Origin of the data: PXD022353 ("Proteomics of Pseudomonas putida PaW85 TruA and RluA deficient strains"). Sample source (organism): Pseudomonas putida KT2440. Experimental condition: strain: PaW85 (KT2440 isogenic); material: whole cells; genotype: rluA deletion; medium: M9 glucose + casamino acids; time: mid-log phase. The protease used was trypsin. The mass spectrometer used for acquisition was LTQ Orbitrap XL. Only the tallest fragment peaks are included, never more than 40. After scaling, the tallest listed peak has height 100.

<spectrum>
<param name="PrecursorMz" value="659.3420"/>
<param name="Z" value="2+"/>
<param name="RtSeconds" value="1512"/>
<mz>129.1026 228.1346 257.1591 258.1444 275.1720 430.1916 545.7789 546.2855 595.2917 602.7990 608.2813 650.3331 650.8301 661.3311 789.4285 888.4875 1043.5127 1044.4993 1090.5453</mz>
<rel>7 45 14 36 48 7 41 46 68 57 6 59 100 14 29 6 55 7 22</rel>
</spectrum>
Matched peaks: 275.1720: y2 | 661.3311: y5 | 789.4285: y6 | 888.4875: y7 | 1090.5453: y9 | 545.7789: y9 2+ | 602.7990: y10 2+ | 228.1346: b2 | 430.1916: b4 | 1043.5127: b9 | 129.1026: y1-H2O | 257.1591: y2-H2O | 258.1444: y2-NH3 | 650.3331: precursor-H2O 2+ | 650.8301: precursor-NH3 2+ | 546.2855: y9 2+ 13C
Suggested sequence: LNSDVKDRDQK (0.99)
Calculated monoisotopic mass: 1316.6684 Da
Mass error: +0.8 ppm
Backbone bonds with an ion: 6 of 10
Taxon: Pseudomonas putida
Residues the ladder does not order: S3-D4, D7-D9, Q10-K11